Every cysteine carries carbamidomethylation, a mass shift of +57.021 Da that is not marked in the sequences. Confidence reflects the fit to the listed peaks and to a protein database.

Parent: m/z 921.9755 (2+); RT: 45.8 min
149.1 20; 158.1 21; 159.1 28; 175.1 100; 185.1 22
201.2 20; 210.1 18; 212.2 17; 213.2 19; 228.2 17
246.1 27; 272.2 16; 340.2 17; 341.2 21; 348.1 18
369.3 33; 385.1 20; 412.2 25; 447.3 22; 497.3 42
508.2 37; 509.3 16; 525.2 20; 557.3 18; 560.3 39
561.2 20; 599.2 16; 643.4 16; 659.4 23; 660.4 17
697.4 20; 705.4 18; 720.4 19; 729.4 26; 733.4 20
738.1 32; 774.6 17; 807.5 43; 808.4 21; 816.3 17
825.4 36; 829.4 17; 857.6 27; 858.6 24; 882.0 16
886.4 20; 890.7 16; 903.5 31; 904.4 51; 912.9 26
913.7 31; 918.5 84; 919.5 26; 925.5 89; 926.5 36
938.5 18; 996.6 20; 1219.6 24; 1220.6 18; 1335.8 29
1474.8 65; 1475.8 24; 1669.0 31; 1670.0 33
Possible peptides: {"LVRPQESDAPLEAFDR": "90%"}
Mods: none | Share of listed intensity explained: 48% | Bond coverage: 6 of 15 | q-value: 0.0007 | Organism: Trypanosoma brucei | Measured neutral mass: 1841.936 Da
Annotated peaks:
158.1 → y1-NH3
175.1 → y1
185.1 → a2
213.2 → b2
272.2 → y2-H2O
341.2 → a3
369.3 → b3
508.2 → y4
509.3 → y4+i
705.4 → b6-H2O
733.4 → y6-NH3
738.1 → y13^2
816.3 → y14^2
829.4 → y7-H2O
912.9 → precursor-H2O^2
918.5 → y8
919.5 → y8+i
925.5 → b8
926.5 → b8+i
996.6 → b9
1335.8 → b12
1474.8 → y13
1475.8 → y13+i
1669.0 → b15
1670.0 → b15+i

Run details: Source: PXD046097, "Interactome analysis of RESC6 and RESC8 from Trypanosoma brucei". Organism of origin: Trypanosoma brucei. Sample details: strain: procyclic form 29-13; material: mitochondrial extract; extract: streptavidin pulldown of biotinylated proteins; genotype: RESC6-TurboID, RESC14 RNAi. Enzyme used for proteolysis: trypsin. The spectra come from Orbitrap Fusion Lumos, and fragmentation was by HCD. MS2 resolution: low (0.5 m/z tolerance).